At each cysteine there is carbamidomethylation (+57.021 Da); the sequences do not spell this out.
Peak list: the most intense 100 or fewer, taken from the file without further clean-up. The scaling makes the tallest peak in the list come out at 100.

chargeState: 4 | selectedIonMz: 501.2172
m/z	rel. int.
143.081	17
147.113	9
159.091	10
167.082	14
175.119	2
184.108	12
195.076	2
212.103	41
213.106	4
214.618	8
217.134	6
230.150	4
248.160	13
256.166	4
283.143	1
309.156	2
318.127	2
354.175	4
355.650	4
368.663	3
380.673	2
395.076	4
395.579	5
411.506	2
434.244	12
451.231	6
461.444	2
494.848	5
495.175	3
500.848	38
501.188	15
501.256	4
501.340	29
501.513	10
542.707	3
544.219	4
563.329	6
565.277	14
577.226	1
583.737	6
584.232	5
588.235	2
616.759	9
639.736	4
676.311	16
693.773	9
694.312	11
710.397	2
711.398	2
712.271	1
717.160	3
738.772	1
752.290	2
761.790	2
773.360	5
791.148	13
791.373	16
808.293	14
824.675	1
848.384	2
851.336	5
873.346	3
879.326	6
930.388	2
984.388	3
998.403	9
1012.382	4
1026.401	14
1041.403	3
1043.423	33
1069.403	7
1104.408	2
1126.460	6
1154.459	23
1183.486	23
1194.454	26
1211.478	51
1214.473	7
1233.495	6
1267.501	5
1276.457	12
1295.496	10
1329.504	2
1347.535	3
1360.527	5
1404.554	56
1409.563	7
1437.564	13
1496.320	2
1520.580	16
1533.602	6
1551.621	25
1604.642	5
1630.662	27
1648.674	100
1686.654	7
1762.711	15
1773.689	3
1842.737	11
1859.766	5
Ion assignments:
143.081 → b2
147.113 → y1
159.091 → imm(W)
184.108 → internal-PN-CO
212.103 → internal-PN
213.106 → internal-PN M+1
230.150 → y2-H2O
248.160 → y2
283.143 → y4^2
309.156 → internal-PNP
318.127 → internal-MW
354.175 → b4
434.244 → y3
451.231 → b5
544.219 → internal-PEMW
565.277 → y4
676.311 → y5-H2O
693.773 → y12-H2O^2
694.312 → y5
773.360 → y6-H2O
791.373 → y6
808.293 → b8
848.384 → y7
851.336 → a9
873.346 → y15-NH3^2
879.326 → b9
930.388 → y16^2
998.403 → a10
1026.401 → b10
1126.460 → a11
1154.459 → b11
1183.486 → a12
1194.454 → b12-NH3
1211.478 → b12
1329.504 → y11-H2O
1347.535 → y11
1404.554 → y12
1437.564 → b14
1533.602 → y13-H2O
1551.621 → y13
1630.662 → y14-H2O
1648.674 → y14
1762.711 → y15
1842.737 → y16-NH3
1859.766 → y16
Candidate: AAPNPFGDAFQGPEMWTK and a calcium ion in place of two protons (+37.947 Da), position not fixed by the fragments - fairly high
Precursor neutral mass: 2000.840 Da

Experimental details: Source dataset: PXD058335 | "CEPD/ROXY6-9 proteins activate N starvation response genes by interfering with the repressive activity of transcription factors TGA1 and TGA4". The sample derives from Arabidopsis thaliana. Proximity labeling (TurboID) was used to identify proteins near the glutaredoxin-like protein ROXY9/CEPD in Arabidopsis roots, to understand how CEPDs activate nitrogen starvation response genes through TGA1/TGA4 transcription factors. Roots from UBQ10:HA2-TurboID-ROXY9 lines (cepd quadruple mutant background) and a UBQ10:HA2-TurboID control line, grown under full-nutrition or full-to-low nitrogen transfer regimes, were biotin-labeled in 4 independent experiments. Conditions of this sample: strain: Col-0; material: root; treatment: biotin 150 µM, 1 h; extract: streptavidin pull-down of biotinylated proteins. The digestion used trypsin. The experiment used Q Exactive HF as its mass spectrometer. These are deconvoluted peaks, so an ion of higher charge, the precursor included, can appear at its 1+ m/z.